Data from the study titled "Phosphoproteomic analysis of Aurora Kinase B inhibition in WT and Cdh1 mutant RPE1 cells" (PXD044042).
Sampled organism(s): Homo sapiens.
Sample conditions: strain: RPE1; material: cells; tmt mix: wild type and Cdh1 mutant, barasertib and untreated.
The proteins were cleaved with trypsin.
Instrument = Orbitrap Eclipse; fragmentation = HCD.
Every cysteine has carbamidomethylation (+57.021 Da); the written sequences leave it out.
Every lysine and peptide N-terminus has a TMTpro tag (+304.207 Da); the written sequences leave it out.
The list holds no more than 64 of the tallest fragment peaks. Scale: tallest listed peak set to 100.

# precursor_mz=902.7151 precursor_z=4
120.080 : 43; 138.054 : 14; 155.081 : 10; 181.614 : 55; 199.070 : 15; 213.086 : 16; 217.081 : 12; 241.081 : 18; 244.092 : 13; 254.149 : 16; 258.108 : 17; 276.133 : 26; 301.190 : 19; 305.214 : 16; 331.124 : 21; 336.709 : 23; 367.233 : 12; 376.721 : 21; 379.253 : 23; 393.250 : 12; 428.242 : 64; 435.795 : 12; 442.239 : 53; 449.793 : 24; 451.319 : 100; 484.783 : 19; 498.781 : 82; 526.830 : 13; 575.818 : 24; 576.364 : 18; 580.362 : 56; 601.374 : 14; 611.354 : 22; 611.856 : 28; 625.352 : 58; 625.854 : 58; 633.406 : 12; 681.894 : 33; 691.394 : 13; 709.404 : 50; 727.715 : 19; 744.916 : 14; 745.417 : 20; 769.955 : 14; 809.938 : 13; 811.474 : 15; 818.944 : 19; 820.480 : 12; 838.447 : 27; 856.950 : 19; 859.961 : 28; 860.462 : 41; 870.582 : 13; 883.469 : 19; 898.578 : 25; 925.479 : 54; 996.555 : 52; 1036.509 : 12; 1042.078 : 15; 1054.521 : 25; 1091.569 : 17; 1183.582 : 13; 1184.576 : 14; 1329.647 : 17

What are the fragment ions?
| m/z | ion |
|---|---|
| 451.319 | y1 |
| 580.362 | y2 |
| 709.404 | y3 |
| 838.447 | y4 |
| 925.479 | y5 |
| 1054.521 | y6 |
| 1329.647 | y8 |
| 883.469 | b5 |
| 442.239 | b5++ |
| 996.555 | b6 |
| 498.781 | b6++ |
| 575.818 | b8++ |
| 625.352 | b9++ |
| 681.894 | b10++ |
| 691.394 | y3-H2O |
| 1036.509 | y6-H2O |
| 601.374 | b3-H3PO4 |
| 301.190 | b3-H3PO4++ |
| 336.709 | b4-H3PO4++ |
| 393.250 | b5-H3PO4++ |
| 898.578 | b6-H3PO4 |
| 449.793 | b6-H3PO4++ |
| 526.830 | b8-H3PO4++ |
| 576.364 | b9-H3PO4++ |
| 744.916 | b12-H2O++ |
| 859.961 | b14-H2O++ |
| 155.081 | int(PG) |
| 199.070 | int(SE-H2O) |
| 217.081 | int(SE) |
| 244.092 | int(NE) |
| 254.149 | int(PGV) |
| 258.108 | int(QE) |
| 276.133 | int(FQ) |
| 331.124 | int(SNE) |
| 367.233 | int(LPGV) |
| 120.080 | imm. F |
| 305.214 | tag ion |
| 625.854 | b9++ iso1 |
| 745.417 | b12-H2O++ iso1 |
| 860.462 | b14-H2O++ iso1 |

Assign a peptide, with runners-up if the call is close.
RAS(ph)AILPGVLGSETLSNEVFQESEEEK
How sure: very strong, 99%